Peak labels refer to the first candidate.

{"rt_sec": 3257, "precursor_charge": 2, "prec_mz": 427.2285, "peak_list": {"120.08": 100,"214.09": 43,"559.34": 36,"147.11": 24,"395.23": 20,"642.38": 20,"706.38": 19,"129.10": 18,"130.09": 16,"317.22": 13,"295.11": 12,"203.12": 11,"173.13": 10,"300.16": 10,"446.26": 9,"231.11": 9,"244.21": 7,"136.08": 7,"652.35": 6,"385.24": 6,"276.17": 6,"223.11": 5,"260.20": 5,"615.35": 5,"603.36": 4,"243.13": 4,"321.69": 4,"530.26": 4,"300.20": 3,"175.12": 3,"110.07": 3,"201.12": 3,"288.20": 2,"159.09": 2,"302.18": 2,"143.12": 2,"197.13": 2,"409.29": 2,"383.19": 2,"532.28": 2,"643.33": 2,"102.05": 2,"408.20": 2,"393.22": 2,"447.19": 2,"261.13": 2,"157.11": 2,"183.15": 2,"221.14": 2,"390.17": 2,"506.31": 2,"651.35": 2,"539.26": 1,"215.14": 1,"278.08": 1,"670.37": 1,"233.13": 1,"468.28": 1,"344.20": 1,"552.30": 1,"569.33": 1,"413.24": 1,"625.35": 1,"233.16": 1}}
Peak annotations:
147.11: y1
260.20: y2
317.22: y3
446.26: y4
559.34: y5
706.38: y6
295.11: b2
408.20: b3
129.10: y1-H2O
130.09: y1-NH3
642.38: y6-CH4SO
231.11: b2-CH4SO
344.20: b3-CH4SO
530.26: b5-CH4SO
395.23: prec-CH4SO++
215.14: internal LE-CO
233.13: internal M(ox)L-CO
243.13: internal LE
261.13: internal M(ox)L
300.16: internal LEG
390.17: internal M(ox)LE
413.24: internal LEGI
447.19: internal M(ox)LEG
102.05: E immonium
120.08: F immonium
Best match: FM(ox)LEGIK
Certainty: high, 99%
Monoisotopic mass: 852.4415 Da
Mass error: +1.1 ppm
Bonds covered: 6 of 6
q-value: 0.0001
From protein: Heat shock protein 70 family (EHI_001950, C4M5K9)
Residues: 470-476
Observed mass: 852.442 Da

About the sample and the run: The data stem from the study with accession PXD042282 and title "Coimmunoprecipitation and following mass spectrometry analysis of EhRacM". In terms of species, the sample is from Entamoeba histolytica HM-1:IMSS. Experimental condition: strain: HM-1:IMSS; material: trophozoites; genotype: HA-EhRacM overexpression; treatment: DSP crosslinking; medium: BIS medium; extract: anti-HA co-immunoprecipitation eluate. The protein sample was treated with trypsin for digestion. Instrument for these spectra: Orbitrap Fusion Lumos.